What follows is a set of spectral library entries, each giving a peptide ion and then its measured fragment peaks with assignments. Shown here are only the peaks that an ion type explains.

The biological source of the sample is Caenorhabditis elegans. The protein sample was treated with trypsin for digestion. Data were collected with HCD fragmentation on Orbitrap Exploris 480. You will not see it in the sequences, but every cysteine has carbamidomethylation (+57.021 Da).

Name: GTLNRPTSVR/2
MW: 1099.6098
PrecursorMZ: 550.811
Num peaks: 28
131.081 11 a2
158.092 12 y1-NH3
159.076 16 b2
175.118 100 y1
228.134 7 internal-LN
254.149 18 b3-H2O
257.160 6 y2-NH3
274.184 4 y2
358.210 5 y6^2
361.219 5 y3
406.717 6 y7-NH3^2
415.234 4 y7^2
463.261 9 y8-NH3^2
471.777 6 y8^2
513.793 4 y9-NH3^2
514.303 5 a5
525.277 6 b5-NH3
541.804 56 prec-H2O^2
542.300 88 b5
559.316 72 y5
698.390 16 y6-NH3
740.410 6 b7
809.419 6 b8-H2O
812.432 41 y7-NH3
827.428 15 b8
898.506 35 a9
925.515 17 y8-NH3
926.503 42 b9
Confidence in the match: 0.99

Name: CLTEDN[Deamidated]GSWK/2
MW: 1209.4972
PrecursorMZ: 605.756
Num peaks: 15
129.101 18 y1-H2O
130.085 9 y1-NH3
133.042 18 a1
147.112 9 y1
246.126 100 a2
274.119 24 b2
333.189 6 y2
375.167 9 b3
477.242 17 y4
592.261 15 y5
596.752 19 prec-H2O^2
707.291 13 y6
836.329 17 y7
919.368 7 y8-H2O
937.383 63 y8
Confidence in the match: 0.99

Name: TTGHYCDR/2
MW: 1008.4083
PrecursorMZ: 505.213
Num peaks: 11
175.106 29 a2
175.119 27 y1
185.091 24 b2-H2O
203.102 31 b2
375.650 75 y5^2
404.162 74 y6^2
450.174 30 y3
454.687 43 y7^2
613.238 100 y4
750.292 23 y5
807.316 100 y6
Confidence in the match: 0.99